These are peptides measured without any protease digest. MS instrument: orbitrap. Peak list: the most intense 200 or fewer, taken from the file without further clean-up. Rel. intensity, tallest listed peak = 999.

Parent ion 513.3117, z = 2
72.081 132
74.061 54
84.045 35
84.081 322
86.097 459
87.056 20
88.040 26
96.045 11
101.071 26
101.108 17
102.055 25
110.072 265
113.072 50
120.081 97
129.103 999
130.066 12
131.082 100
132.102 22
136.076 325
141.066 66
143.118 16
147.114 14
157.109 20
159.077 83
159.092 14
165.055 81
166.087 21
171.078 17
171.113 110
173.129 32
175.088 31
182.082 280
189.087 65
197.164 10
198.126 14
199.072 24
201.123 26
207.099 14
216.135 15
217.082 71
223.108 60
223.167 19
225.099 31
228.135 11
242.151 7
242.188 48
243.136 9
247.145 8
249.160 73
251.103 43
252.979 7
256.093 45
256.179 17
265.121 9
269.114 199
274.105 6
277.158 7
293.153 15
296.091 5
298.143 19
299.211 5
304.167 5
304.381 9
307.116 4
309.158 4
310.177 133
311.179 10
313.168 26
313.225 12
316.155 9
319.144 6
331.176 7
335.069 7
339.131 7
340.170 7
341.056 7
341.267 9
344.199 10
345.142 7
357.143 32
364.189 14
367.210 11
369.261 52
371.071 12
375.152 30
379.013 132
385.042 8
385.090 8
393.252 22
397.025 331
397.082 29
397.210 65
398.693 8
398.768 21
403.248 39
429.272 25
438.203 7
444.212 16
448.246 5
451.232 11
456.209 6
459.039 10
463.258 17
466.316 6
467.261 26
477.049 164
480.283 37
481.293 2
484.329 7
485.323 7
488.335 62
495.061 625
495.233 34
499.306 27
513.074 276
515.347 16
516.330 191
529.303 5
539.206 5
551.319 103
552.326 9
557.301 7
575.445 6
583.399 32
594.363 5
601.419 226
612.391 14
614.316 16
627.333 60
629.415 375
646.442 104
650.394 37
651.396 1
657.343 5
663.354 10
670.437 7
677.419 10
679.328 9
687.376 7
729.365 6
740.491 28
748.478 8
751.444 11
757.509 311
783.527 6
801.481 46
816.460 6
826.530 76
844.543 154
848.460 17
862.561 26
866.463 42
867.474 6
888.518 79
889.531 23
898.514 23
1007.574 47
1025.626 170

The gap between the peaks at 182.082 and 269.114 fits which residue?
The residue mass of serine (S) is 87.032, which matches the gap of 87.032.

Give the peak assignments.
y1 +Y (182.082); y2 +S (269.114); y3 +K (397.210); b2 +RV (256.179); b3 +F (403.248); b4 +I (516.330); b5 +I (629.415); b6 +K (757.509); b7 +S (844.543); y2-H2O (251.103); b4-NH3 (499.306); b5-NH3 (612.391); b6-NH3 (740.491); b7-H2O (826.530); a4 (488.335); a5 (601.419); immonium V (72.081); immonium K-NH3 (84.081); immonium L/I (86.097); immonium K (101.108); immonium F (120.081); immonium Y (136.076)

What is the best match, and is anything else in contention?
  RVFIIKSY 99%

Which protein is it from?
YTH domain-containing family protein 1 (YTHDF1, Q9BYJ9), residues 390 to 397 (not unique: other genes encoding it, 2).

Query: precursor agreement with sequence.
The calculated m/z comes out at 513.3108, for an error of +1.8 ppm.